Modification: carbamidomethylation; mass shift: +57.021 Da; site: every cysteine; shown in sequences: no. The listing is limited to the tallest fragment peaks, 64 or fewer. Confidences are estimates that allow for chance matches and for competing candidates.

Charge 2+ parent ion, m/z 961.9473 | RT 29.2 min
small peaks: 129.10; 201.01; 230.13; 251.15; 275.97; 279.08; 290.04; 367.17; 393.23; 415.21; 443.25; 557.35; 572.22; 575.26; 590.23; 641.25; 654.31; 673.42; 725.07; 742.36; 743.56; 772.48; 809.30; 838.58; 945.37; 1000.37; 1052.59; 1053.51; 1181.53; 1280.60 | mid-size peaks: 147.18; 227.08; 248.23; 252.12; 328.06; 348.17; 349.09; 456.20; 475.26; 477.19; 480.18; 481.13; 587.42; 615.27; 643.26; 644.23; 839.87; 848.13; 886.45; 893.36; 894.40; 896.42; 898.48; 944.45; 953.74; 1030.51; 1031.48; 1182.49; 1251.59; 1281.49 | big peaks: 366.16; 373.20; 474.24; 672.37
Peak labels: 147.18: y(1), 672.37: y(6), 898.48: y(8), 587.42: y(10)(2+), 230.13: b(2), 474.24: b(4), 1251.59: b(10), 129.10: y(1)-H2O, 443.25: y(4)-NH3, 456.20: b(4)-H2O, 893.36: b(7)-NH3, 575.26: a(5), 953.74: prec-NH3(2+), 475.26: b(4) M+1, 673.42: y(6) M+1, 894.40: b(7)-NH3 M+1
What it could be:
1. DNMLEFCDPEIVEALK | 0.90
Mods: only the fixed ones
Backbone bonds with an ion: 6 of 15
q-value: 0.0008
Source protein: Soluble pyridine nucleotide transhydrogenase (sthA, A0QVZ1)
Location: 211-226
Species: Mycolicibacterium smegmatis
Measured neutral mass: 1921.880 Da

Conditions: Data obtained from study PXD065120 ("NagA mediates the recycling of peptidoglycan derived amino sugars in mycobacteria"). The sample derives from Mycolicibacterium smegmatis. The sample: material: whole cells; medium: Middlebrook 7H9; time: mid-exponential phase (OD600 0.8); genotype: nagA deletion mutant. Proteins were subjected to digestion with trypsin. Spectra from Orbitrap Fusion. Fragment tolerance: 0.5 m/z.